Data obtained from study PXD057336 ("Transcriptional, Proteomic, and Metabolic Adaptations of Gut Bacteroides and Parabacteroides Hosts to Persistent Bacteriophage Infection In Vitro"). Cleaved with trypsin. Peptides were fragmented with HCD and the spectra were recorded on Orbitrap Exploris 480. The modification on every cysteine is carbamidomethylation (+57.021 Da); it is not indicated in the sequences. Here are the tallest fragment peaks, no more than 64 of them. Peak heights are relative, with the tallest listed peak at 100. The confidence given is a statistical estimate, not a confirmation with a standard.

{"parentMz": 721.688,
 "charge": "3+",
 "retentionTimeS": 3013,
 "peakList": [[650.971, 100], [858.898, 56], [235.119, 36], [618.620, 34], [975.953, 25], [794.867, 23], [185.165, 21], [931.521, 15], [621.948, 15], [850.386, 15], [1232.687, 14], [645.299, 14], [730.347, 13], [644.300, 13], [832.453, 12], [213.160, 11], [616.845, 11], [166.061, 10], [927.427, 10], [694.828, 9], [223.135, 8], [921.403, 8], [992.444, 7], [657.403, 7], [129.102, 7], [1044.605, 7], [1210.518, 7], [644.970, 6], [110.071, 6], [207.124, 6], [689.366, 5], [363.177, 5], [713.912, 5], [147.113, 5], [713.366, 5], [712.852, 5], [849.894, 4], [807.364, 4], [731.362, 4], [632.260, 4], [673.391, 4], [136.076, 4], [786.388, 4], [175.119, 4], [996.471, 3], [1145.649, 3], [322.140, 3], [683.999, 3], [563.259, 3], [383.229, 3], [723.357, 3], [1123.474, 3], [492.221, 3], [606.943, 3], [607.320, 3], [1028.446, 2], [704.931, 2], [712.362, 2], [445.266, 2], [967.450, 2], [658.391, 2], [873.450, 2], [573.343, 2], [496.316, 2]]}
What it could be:
1. LVPHQEAPTNICWGDRNR | 90%
Chemical formula: C92H143N31O28S
Monoisotopic mass: 2162.0440 Da
Intensity explained: 56%
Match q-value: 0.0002
Measured neutral mass: 2162.042 Da
Fragment matches: y1 at 175.119; y3 at 445.266; y3(2+) at 223.135; y11(2+) at 694.828; y12(2+) at 730.347; y13(2+) at 794.867; y14(2+) at 858.898; y15(2+) at 927.427; y15(3+) at 618.620; y16(2+) at 975.953; y16(3+) at 650.971; y17(3+) at 683.999; b2 at 213.160; y14-18(2+) at 849.894; y14-17(2+) at 850.386; a2 at 185.165; internal PHQ at 363.177; internal PHQE at 492.221; internal PHQEA at 563.259; immonium H at 110.071